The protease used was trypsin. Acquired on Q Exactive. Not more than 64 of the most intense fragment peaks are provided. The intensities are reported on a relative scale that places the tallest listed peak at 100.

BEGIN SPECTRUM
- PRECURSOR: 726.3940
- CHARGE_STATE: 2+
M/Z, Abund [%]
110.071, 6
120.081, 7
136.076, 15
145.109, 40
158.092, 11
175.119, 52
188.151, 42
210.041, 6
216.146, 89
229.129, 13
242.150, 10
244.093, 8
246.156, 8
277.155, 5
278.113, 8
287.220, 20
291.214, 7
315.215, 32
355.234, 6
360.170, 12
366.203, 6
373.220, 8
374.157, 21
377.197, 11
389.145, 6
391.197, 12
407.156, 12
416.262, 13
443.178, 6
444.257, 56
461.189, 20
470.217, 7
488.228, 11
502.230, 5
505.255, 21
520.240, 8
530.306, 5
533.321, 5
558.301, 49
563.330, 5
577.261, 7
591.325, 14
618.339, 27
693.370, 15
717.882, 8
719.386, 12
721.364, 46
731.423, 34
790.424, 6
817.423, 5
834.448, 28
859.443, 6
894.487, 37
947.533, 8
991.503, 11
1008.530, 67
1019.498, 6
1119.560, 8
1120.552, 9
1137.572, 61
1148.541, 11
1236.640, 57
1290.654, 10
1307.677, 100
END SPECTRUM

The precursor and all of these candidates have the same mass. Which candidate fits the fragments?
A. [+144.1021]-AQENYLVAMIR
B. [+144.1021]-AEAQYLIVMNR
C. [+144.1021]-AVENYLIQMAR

C = [+144.1021]-AVENYLIQMAR.

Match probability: 99%
Matched peaks: 175.119 (y1), 246.156 (y2), 377.197 (y3), 505.255 (y4), 618.339 (y5), 731.423 (y6), 894.487 (y7), 1008.530 (y8), 1137.572 (y9), 1236.640 (y10), 216.146 (b1), 315.215 (b2), 444.257 (b3), 558.301 (b4), 721.364 (b5), 834.448 (b6), 947.533 (b7), 158.092 (y1-NH3), 229.129 (y2-NH3), 360.170 (y3-NH3), 488.228 (y4-NH3), 991.503 (y8-NH3), 1119.560 (y9-H2O), 1120.552 (y9-NH3), 817.423 (b6-NH3), 188.151 (a1), 287.220 (a2), 416.262 (a3), 530.306 (a4), 693.370 (a5), 717.882 (parent-NH3++), 242.150 (int IQ), 244.093 (int EN), 277.155 (int YL), 278.113 (int NY), 355.234 (int LIQ), 389.145 (int ENY-H2O), 391.197 (int NYL), 407.156 (int ENY), 520.240 (int ENYL), 136.076 (Imm-Y), 145.109 (cleaved tag)